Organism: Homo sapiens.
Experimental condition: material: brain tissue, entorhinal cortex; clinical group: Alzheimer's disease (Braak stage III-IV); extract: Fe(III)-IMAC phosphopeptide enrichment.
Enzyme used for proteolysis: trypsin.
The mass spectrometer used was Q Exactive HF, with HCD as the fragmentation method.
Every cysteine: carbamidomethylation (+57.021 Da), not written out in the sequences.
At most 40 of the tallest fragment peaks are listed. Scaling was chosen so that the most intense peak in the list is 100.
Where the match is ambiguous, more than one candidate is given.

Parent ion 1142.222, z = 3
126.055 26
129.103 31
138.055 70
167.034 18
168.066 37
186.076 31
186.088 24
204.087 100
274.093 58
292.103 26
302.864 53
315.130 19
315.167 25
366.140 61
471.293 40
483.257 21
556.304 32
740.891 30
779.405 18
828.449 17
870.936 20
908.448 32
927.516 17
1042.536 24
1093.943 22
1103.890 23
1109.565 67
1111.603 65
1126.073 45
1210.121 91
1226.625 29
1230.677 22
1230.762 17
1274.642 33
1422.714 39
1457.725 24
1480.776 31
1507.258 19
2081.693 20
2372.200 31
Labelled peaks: 1480.776 y14, 740.891 y14^2+, 870.936 y16^2+, 1126.073 y21^2+, 1210.121 y23^2+, 1274.642 y24^2+, 1422.714 y27^2+, 315.167 b3, 129.103 y1-H2O, 483.257 b5-H3PO4, 779.405 b8-H3PO4, 908.448 b9-H3PO4, 1109.565 parent-H3PO4^3+
Plausible peptides: {"NSLVS[+79.9663]PAQEPAPLQTAMEPQTTVVHNATDGIK": "60%"}
Precursor neutral mass: 3423.644 Da